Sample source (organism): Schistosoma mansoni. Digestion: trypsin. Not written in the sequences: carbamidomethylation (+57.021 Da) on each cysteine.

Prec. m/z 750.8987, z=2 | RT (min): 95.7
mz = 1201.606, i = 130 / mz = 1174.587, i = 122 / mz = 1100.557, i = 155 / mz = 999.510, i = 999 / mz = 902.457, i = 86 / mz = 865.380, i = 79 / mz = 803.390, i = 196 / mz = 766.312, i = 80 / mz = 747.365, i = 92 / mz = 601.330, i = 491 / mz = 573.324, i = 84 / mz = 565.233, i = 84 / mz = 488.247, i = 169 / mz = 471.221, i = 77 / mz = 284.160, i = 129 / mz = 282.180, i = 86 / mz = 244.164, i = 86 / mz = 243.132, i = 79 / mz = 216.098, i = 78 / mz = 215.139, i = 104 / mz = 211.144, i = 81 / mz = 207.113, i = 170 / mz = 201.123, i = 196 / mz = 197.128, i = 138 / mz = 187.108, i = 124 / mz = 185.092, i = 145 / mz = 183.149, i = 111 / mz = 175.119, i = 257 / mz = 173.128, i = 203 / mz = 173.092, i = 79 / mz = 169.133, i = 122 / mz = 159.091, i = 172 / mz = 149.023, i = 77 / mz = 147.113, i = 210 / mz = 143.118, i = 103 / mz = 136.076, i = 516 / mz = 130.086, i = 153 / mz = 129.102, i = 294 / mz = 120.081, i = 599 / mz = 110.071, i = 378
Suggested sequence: VSLTTPVSDLPSER, 99%
Monoisotopic mass: 1499.7831 Da
Matched intensity: 38%
Bond coverage: 9 of 13
Precursor neutral mass: 1499.783 Da
Order not shown by the fragments: V1-S2, S8-D9, P11-E13
Fragment matches:
ion	m/z
y1	175.119
b2	187.108
b3-18	282.180
int(PVS)	284.160
y4-17	471.221
y4	488.247
y5	601.330
y7	803.390
y8	902.457
y9	999.510
y10	1100.557
y11	1201.606